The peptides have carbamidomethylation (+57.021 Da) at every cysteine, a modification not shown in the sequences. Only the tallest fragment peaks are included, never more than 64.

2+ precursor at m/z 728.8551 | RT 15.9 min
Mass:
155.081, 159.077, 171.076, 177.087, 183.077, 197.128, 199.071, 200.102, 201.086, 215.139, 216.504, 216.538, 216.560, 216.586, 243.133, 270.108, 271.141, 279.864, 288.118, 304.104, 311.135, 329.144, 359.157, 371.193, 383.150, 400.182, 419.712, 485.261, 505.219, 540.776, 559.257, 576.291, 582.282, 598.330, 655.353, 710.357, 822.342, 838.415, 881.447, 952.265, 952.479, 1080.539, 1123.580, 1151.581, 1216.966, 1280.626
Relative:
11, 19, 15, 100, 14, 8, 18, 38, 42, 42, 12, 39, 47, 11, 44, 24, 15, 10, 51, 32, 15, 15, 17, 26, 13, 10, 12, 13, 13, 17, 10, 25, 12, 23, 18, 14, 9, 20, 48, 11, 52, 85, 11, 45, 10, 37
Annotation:
  177.087 y2
  505.219 y5
  243.133 b2
  371.193 b3
  598.330 b5
  655.353 b6
  881.447 b8
  952.479 b9
  1080.539 b10
  540.776 b10++
  1151.581 b11
  576.291 b11++
  1280.626 b12
  159.077 y2-H2O
  288.118 y3-H2O
  359.157 y4-H2O
  215.139 a2
  1123.580 a11
  155.081 int(GP)
  183.077 int(EA-H2O)
  200.102 int(QA)
  201.086 int(EA)
  271.141 int(AQA)
  311.135 int(EQA-H2O)
  329.144 int(EQA)
  400.182 int(EAQA)
First choice: LEQARGPEAQAESA
Probability: 99%
Modifications: none
Explained intensity: 71%
Protein: Pro-opiomelanocortin (POMC, P01190)
Species: Bos taurus
Residues whose order the peaks leave open: L1-E2, A4-R5, P7-E8, S13-A14

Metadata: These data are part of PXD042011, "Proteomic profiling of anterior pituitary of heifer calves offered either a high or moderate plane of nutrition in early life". Source organism: Bos taurus. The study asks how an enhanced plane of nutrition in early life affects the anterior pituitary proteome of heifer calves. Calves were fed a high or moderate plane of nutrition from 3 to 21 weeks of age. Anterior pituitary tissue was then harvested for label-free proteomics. Conditions of this sample: material: anterior pituitary; time: 21 weeks of age. For digestion, trypsin was used. Instrument = Q Exactive HF; fragmentation = HCD.